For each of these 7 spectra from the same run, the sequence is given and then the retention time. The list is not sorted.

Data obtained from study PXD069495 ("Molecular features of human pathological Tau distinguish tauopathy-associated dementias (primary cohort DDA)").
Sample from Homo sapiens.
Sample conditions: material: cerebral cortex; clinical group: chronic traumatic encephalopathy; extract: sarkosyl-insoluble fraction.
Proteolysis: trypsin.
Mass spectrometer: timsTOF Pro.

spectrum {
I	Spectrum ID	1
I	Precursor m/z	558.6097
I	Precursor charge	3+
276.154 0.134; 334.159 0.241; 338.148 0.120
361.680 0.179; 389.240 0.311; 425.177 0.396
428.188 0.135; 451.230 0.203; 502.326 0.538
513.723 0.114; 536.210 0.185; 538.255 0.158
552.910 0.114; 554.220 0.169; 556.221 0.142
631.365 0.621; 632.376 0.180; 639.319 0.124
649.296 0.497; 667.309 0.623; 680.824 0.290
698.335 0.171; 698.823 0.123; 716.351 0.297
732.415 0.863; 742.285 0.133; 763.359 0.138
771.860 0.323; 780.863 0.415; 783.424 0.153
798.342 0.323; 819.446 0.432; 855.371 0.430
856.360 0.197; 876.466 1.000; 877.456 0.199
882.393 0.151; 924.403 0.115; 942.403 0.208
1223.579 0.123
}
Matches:
  LEAHSEMGSTEILEK (confidence 99%)
Marked peaks: 276.154 -> y2, 334.159 -> b6^2, 338.148 -> int EAH, 389.240 -> y3, 425.177 -> int EAHS, 428.188 -> b8^2, 451.230 -> b4, 502.326 -> y4, 538.255 -> b5, 631.365 -> y5, 649.296 -> b6-H2O, 667.309 -> b6, 680.824 -> y12^2, 716.351 -> y13^2, 732.415 -> y6, 771.860 -> y14-H2O^2, 780.863 -> y14^2, 798.342 -> b7, 819.446 -> y7, 855.371 -> b8, 876.466 -> y8, 924.403 -> b9-H2O, 942.403 -> b9, 1223.579 -> y11
RT: 38.0 min

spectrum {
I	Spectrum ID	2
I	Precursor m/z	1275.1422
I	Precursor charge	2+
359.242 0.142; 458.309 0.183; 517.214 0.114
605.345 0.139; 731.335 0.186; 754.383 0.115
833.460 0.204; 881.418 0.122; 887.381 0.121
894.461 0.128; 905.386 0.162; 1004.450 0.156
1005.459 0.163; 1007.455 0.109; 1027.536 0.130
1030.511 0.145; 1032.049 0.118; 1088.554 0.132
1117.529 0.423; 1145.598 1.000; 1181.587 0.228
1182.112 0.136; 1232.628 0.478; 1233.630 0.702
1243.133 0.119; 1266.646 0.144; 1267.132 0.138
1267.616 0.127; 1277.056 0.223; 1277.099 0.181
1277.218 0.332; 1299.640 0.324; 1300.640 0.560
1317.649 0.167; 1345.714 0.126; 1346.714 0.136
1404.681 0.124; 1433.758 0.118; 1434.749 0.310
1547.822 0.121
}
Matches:
  TSWLQDC(+71.04)VLSLSPTNDLM(+15.99)VIAR (confidence 99%)
Marked peaks: 359.242 -> y3, 458.309 -> y4, 605.345 -> y5, 731.335 -> b6, 833.460 -> y7, 905.386 -> b7, 1004.450 -> b8, 1005.459 -> b8+i, 1117.529 -> b9, 1145.598 -> y10, 1232.628 -> y11, 1233.630 -> y11+i, 1243.133 -> prec-CH4SO^2, 1299.640 -> b11-H2O, 1317.649 -> b11, 1345.714 -> y12, 1346.714 -> y12+i, 1404.681 -> b12
RT: 98.5 min

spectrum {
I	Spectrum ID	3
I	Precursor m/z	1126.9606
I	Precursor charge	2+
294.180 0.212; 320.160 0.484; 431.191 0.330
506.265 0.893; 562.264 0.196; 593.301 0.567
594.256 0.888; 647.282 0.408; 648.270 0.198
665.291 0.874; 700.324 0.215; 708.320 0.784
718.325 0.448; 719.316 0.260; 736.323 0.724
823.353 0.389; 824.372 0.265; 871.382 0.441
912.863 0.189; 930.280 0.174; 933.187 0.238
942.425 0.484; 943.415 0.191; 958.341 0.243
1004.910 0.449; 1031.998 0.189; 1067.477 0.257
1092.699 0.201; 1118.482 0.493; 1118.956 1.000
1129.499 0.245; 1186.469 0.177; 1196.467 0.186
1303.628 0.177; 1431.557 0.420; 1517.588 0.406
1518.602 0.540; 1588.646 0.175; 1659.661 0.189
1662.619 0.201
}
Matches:
  SSAGQYAASDEEDAYDSPDFK (confidence 99%)
Marked peaks: 294.180 -> y2, 431.191 -> b5, 506.265 -> y4, 593.301 -> y5, 594.256 -> b6, 647.282 -> b7-H2O, 648.270 -> b7-NH3, 665.291 -> b7, 708.320 -> y6, 718.325 -> b8-H2O, 736.323 -> b8, 823.353 -> b9, 871.382 -> y7, 942.425 -> y8, 1186.469 -> y10, 1196.467 -> b12, 1517.588 -> y13, 1518.602 -> y13+i, 1588.646 -> y14, 1659.661 -> y15
RT: 47.7 min

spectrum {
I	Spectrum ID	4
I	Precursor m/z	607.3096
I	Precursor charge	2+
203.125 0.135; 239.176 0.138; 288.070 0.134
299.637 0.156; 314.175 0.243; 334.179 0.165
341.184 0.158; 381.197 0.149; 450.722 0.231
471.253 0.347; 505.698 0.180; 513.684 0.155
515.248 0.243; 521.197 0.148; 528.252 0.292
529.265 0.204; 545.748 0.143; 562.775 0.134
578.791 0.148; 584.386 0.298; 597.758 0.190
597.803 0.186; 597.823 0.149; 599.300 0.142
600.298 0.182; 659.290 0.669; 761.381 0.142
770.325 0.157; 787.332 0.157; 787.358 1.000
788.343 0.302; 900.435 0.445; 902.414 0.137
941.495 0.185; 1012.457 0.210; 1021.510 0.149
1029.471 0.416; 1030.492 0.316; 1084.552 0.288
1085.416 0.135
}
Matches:
  ALELQMESHR (confidence 99%)
Marked peaks: 314.175 -> b3, 381.197 -> y3-H2O, 450.722 -> y7^2, 515.248 -> y8^2, 528.252 -> y4, 562.775 -> y9-H2O^2, 659.290 -> y5, 770.325 -> y6-NH3, 787.358 -> y6, 900.435 -> y7, 902.414 -> b8, 1012.457 -> y8-NH3, 1029.471 -> y8
RT: 28.5 min

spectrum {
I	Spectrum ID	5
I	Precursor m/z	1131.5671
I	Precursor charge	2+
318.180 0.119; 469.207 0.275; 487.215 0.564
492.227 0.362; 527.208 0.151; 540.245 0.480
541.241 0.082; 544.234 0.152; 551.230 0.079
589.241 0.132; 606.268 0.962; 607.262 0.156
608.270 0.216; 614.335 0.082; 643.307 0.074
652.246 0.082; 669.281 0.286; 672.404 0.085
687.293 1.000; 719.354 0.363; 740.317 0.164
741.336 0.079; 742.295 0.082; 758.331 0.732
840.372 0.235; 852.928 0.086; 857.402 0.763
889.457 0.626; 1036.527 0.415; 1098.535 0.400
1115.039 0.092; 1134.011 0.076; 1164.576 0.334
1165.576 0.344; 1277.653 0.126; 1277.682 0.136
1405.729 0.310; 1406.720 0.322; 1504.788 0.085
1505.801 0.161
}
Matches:
  (+42.01)-TANGTAEAVQIQFGLINC(+71.04)GNK (confidence 99%)
Marked peaks: 318.180 -> y3, 469.207 -> b5-H2O, 487.215 -> b5, 492.227 -> y4, 540.245 -> b6-H2O, 589.241 -> y5-NH3, 606.268 -> y5, 669.281 -> b7-H2O, 687.293 -> b7, 719.354 -> y6, 740.317 -> b8-H2O, 758.331 -> b8, 840.372 -> b9-NH3, 852.928 -> y15^2, 857.402 -> b9, 889.457 -> y8, 1036.527 -> y9, 1098.535 -> b11, 1164.576 -> y10, 1165.576 -> y10+i, 1277.653 -> y11, 1405.729 -> y12, 1406.720 -> y12+i, 1504.788 -> y13
RT: 87.1 min

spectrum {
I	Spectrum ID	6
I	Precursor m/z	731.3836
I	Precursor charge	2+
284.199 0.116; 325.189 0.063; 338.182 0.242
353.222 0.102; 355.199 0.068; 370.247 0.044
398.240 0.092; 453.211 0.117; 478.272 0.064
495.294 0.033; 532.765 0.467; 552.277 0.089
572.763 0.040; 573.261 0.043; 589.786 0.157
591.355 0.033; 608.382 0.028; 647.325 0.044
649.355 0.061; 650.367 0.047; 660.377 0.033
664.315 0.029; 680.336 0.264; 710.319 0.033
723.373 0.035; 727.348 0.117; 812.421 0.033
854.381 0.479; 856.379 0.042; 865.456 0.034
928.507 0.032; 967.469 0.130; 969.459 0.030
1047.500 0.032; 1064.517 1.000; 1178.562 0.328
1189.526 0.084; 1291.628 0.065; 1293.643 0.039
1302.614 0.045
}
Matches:
  AVLNPLC(+71.04)QVDYR (confidence 99%)
Marked peaks: 284.199 -> b3, 325.189 -> int LNP, 338.182 -> y2, 370.247 -> a4, 398.240 -> b4, 453.211 -> y3, 478.272 -> b5-NH3, 495.294 -> b5, 532.765 -> y8^2, 552.277 -> y4, 589.786 -> y9^2, 591.355 -> b6-NH3, 608.382 -> b6, 680.336 -> y5, 727.348 -> int PLC(+71.04)QVD, 854.381 -> y6, 967.469 -> y7, 1047.500 -> y8-NH3, 1064.517 -> y8, 1178.562 -> y9, 1291.628 -> y10
RT: 62.3 min

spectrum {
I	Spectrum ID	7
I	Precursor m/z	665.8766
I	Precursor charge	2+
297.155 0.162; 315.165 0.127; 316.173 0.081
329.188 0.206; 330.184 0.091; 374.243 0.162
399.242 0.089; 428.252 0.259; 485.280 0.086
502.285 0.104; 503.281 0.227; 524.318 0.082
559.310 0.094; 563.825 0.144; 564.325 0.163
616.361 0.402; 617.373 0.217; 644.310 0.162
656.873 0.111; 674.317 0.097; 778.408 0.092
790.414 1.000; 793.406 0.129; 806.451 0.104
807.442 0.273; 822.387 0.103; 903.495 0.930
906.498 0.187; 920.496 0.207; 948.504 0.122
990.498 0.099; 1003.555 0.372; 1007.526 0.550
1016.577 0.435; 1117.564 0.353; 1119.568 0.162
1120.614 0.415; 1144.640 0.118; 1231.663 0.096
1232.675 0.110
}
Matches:
  VSQLLC(+71.04)LENIK (confidence 99%)
Marked peaks: 297.155 -> b3-H2O, 315.165 -> b3, 374.243 -> y3, 428.252 -> b4, 485.280 -> y4-H2O, 503.281 -> y4, 524.318 -> b5-NH3, 563.825 -> y9-H2O^2, 564.325 -> y9-H2O^2+i, 616.361 -> y5, 656.873 -> prec-H2O^2, 790.414 -> y6, 903.495 -> y7, 1016.577 -> y8, 1144.640 -> y9, 1231.663 -> y10, 1232.675 -> y10+i
RT: 63.6 min